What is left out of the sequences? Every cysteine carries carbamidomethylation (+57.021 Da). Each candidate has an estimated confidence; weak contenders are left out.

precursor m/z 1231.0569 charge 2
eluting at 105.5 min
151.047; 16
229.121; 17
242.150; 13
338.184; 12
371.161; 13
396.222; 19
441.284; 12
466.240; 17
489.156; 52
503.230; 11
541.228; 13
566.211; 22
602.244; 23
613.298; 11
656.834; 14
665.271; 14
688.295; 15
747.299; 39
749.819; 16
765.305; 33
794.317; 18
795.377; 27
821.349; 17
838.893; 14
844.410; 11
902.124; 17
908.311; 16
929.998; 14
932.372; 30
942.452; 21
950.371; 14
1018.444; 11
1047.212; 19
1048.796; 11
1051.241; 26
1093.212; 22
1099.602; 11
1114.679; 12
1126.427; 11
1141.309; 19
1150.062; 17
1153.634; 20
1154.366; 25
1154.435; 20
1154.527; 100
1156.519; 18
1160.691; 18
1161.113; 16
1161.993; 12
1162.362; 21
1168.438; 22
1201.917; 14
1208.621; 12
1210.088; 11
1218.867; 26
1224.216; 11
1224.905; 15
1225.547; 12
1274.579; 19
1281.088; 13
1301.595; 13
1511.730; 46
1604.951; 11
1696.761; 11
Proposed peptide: (+43.01)-GTDGDLYGQPLFPDFPTMQYR, probability 85%
Precursor mass error: -2.6 ppm
Intensity explained: 36%
Cleavages seen: 10 of 20
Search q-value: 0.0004
Neutral mass: 2460.099 Da
Identified fragments: 338.18: y2 | 396.22: int(GQPL) | 466.24: y3 | 489.16: b5 | 602.24: b6 | 747.30: b7-H2O | 765.31: b7 | 795.38: y6 | 932.37: b9-H2O | 942.45: y7 | 950.37: b9 | 1154.53: y9 | 1301.60: y10 | 1511.73: y12

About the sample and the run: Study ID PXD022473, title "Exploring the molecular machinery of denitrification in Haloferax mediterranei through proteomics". Species sampled: Haloferax mediterranei ATCC 33500. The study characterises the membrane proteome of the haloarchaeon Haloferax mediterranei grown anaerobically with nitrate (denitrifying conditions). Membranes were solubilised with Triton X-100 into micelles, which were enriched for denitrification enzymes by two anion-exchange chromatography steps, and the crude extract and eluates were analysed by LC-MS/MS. Proteolysis: trypsin. Fragmentation was done with CID.